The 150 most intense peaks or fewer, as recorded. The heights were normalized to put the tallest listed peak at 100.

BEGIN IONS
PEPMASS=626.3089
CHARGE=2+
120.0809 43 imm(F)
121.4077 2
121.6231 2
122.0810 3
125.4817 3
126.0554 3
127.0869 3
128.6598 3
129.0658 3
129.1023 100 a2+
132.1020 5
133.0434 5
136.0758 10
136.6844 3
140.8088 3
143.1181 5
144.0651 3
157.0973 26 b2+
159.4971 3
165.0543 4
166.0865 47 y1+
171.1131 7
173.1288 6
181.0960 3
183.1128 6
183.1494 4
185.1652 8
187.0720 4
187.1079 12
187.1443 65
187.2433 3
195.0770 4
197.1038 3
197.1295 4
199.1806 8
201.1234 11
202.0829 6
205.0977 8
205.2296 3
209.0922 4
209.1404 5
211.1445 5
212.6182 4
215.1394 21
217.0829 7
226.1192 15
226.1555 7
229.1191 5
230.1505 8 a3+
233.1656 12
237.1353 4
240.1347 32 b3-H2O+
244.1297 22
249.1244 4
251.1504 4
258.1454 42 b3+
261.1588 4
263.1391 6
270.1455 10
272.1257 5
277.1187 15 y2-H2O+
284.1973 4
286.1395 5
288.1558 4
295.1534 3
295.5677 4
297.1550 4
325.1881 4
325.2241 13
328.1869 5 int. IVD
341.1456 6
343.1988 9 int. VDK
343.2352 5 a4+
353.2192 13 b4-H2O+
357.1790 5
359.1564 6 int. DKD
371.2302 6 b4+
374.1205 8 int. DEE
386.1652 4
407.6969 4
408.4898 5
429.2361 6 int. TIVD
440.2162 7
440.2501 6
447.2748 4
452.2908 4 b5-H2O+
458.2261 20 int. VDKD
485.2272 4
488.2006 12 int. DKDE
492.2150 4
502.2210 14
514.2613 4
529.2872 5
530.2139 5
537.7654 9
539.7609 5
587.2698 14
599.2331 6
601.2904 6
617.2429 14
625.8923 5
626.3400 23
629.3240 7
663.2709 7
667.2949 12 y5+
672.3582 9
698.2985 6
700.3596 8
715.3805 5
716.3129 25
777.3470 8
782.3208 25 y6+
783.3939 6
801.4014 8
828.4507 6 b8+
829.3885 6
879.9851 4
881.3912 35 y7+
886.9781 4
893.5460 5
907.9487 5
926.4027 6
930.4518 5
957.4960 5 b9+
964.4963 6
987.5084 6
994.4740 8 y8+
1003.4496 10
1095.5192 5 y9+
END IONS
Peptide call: GVTIVDKDEEF (very strong, 99%)
Modified residues: none | Molecular formula: C55H86N12O21 | Intensity explained: 41% | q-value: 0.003 | Protein's organism: Caenorhabditis elegans | Order not shown by the fragments: G1-V2, K7-D8

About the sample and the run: Organism: Caenorhabditis elegans. Proteins were proteolysed with chymotrypsin.